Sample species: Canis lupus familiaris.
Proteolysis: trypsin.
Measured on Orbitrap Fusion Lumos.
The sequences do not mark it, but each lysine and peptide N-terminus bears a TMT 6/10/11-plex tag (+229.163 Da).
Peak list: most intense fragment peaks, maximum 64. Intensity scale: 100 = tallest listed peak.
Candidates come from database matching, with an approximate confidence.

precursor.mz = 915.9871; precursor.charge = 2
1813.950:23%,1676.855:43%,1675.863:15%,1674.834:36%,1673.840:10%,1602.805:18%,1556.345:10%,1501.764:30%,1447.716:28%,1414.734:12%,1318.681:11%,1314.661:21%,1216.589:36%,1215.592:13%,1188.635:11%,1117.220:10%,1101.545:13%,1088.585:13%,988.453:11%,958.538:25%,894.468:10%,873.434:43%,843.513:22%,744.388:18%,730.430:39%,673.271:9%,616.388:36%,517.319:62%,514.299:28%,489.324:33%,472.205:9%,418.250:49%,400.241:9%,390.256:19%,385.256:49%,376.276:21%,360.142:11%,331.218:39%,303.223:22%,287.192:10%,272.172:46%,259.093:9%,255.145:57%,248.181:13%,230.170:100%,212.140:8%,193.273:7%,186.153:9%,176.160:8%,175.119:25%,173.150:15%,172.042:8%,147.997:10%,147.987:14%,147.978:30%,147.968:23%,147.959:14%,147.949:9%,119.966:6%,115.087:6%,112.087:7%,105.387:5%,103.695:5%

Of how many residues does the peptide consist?
The peptide has 14 residues.

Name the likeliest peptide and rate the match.
TSVVNLDETEELPR
Posterior probability: 99%
Other candidates: none

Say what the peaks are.
Imm-R-NH3 112.09 | y1 175.12 | cleaved tag 230.17 | y2-NH3 255.15 | internal EE 259.09 | y2 272.17 | a1 303.22 | b1 331.22 | internal ETE 360.14 | y3 385.26 | a2 390.26 | b2-H2O 400.24 | b2 418.25 | internal NLDE 472.21 | a3 489.32 | y4 514.30 | b3 517.32 | b4 616.39 | b5 730.43 | y6 744.39 | b6 843.51 | y7 873.43 | b7 958.54 | y8 988.45 | y9 1101.55 | b9 1188.64 | y10 1215.59 | y11 1314.66

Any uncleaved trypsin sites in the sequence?
None.